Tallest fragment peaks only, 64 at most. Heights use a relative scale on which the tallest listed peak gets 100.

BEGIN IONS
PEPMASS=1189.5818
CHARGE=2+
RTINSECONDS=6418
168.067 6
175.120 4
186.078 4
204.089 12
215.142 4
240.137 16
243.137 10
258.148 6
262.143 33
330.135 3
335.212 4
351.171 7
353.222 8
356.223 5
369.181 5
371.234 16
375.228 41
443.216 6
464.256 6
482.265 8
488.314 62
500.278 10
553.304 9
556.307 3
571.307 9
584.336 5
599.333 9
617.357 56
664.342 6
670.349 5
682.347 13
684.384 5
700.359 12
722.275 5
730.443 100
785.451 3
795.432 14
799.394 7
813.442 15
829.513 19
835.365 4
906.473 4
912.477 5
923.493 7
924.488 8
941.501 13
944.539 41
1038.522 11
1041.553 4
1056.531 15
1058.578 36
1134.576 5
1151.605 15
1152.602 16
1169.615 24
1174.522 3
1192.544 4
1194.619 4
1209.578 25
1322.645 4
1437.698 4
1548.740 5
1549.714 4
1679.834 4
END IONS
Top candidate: EKIEAELQDIC(triox)NDVLELLDK
Estimated probability: 90%
Molecular formula: C100H168N24O40S | Calculated mass: 2377.1570 Da | Share of listed intensity explained: 83% | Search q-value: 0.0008 | Neutral mass: 2377.149 Da
Labelled peaks:
730.443  y_6
488.314  y_4
617.357  y_5
375.228  y_3
944.539  y_8
1058.578  y_9
262.143  y_2
1209.578  y_10
1169.615  b_10
829.513  y_7
1152.602  b_10-NH3
371.234  b_3
240.137  b_2-H2O
1056.531  b_9
813.442  b_7
1151.605  b_10-H2O
795.432  b_7-H2O
941.501  b_8
682.347  b_6-H2O
700.359  b_6
1038.522  b_9-H2O
500.278  b_4
243.137  internal-IE
553.304  b_5-H2O
924.488  b_8-NH3
353.222  b_3-H2O
482.265  b_4-H2O
923.493  b_8-H2O
443.216  internal-IEAE
258.148  b_2
356.223  internal-LEL
1548.740  y_13-NH3
1192.544  y_10-NH3
1041.553  y_9-NH3
1437.698  y_12
215.142  internal-IE-CO
330.135  internal-EAE
785.451  a_7

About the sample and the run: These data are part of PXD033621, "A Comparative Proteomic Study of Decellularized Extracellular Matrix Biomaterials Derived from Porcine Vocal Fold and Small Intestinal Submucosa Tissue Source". Organism(s): Sus scrofa. The sample: material: small intestinal submucosa; treatment: decellularized (commercial). Proteins were subjected to digestion with trypsin. The spectra were recorded on Orbitrap Fusion.